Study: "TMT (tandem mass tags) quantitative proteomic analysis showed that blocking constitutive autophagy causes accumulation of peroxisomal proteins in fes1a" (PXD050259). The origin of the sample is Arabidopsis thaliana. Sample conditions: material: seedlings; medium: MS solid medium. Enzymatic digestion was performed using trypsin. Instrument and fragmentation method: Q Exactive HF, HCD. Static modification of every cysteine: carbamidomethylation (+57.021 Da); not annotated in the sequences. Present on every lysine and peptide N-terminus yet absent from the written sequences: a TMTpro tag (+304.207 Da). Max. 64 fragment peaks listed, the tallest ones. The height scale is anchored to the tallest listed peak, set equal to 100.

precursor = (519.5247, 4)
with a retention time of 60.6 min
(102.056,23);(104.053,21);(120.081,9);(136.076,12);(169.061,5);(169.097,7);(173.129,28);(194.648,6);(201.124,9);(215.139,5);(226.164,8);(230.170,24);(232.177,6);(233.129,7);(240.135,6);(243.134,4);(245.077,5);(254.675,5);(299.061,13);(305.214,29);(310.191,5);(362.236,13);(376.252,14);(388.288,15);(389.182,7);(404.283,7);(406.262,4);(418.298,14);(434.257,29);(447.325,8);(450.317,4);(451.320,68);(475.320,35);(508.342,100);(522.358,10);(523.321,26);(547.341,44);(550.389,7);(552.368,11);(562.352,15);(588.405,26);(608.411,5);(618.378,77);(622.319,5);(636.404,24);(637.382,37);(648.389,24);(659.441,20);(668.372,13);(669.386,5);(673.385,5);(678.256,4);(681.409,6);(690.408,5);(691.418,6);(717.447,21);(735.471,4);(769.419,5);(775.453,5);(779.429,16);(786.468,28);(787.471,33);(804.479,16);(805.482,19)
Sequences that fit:
#1 GILAMDESNATCGK - very high, 99%
PTMs: only the fixed ones
Matched intensity: 35%
Bond coverage: 8 of 13
Observed mass: 2074.070 Da
Marked peaks: E immonium = 102.056; M immonium = 104.053; y1++ = 226.164; y2++ = 254.675; cleaved tag = 305.214; b1+ = 362.236; a2+ = 447.325; y1+ = 451.320; b2+ = 475.320; y2+ = 508.342; b3+ = 588.405; b4+ = 659.441; y3+ = 668.372; y4+ = 769.419
Probably mixed in: ELAVSIEGK [z=3] - b2+ = 547.341; b3+ = 618.378; y3+ = 637.382; b4+ = 717.447; b5+ = 804.479